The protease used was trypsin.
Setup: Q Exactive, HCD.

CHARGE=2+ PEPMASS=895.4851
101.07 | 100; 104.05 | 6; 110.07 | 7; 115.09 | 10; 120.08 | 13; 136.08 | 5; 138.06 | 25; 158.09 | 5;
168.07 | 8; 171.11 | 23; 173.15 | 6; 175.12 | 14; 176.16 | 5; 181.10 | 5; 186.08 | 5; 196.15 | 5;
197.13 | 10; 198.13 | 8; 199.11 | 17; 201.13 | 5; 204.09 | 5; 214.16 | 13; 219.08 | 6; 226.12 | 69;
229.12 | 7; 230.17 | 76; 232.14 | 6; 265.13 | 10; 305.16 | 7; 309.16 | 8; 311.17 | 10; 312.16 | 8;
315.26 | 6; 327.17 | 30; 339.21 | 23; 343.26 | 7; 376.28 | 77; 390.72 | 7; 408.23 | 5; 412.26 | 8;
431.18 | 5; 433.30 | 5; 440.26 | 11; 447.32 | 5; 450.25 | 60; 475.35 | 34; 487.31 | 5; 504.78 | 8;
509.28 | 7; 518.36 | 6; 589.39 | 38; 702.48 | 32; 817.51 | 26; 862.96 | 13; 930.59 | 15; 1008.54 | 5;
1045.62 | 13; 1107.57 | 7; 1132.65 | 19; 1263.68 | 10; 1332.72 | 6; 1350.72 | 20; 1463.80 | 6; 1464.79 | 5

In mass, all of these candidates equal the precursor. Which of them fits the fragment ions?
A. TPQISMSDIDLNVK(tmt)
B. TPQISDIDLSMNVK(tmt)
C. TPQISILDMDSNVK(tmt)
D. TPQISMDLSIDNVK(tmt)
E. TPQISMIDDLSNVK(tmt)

TPQISMSDIDLNVK(tmt), listed as A.

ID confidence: very likely, 90%
Fragment matches:
ion	m/z
Q immonium	101.07
M immonium	104.05
a2+	171.11
b2-H2O+	181.10
b2+	199.11
tag ion	230.17
b3-H2O+	309.16
b3+	327.17
int(PQI)	339.21
y1+	376.28
a4+	412.26
int(SDID)	431.18
b4+	440.26
y2+	475.35
b5-H2O+	509.28
y3+	589.39
y4+	702.48
y5+	817.51
y6+	930.59
y7+	1045.62
y8+	1132.65
y9+	1263.68
y10-H2O+	1332.72
y10+	1350.72
y11+	1463.80